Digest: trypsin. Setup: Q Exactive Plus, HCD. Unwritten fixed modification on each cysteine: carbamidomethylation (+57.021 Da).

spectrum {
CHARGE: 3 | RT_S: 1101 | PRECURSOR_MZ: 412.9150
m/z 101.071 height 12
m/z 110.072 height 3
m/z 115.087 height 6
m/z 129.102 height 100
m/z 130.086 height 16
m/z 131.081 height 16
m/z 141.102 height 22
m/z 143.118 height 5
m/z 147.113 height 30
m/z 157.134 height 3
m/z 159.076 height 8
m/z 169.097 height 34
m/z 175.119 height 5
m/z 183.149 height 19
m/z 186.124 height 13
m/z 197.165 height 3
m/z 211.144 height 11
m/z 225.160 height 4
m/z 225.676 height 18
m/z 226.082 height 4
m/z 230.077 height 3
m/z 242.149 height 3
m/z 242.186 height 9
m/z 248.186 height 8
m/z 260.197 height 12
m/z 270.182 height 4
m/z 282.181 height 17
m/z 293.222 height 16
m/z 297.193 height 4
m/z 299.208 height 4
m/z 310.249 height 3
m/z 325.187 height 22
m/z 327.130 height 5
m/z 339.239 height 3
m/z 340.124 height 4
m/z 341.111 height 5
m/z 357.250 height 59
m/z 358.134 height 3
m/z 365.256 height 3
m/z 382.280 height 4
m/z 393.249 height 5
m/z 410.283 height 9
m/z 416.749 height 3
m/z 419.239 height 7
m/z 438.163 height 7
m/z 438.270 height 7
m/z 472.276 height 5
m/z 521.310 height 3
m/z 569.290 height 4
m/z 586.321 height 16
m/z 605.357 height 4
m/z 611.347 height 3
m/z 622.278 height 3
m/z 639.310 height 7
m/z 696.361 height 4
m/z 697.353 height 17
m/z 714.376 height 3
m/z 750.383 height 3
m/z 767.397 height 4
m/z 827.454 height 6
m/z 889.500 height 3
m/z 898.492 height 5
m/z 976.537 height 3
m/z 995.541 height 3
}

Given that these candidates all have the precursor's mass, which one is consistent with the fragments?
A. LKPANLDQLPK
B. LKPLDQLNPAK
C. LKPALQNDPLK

C; LKPALQNDPLK. Matched ions (b and y): 8 for A, 5 for B and 11 for C.

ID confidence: confident
Explained peaks: y1-18 at 129.102, y3 at 357.250, y1 at 147.113, PAL internal at 282.181, y6-17 at 697.353, y1-17 at 130.086, y5 at 586.321, imm Q at 101.071, y2 at 260.197, b2 at 242.186, PALQND internal at 639.310, y7 at 827.454, y8 at 898.492, NDP internal at 327.130, b4-17 at 393.249, y4 at 472.276, b2-17 at 225.160, KPA internal at 297.193, y5-17 at 569.290, y6-18 at 696.361, b3 at 339.239, y6 at 714.376, y9 at 995.541, QND internal at 358.134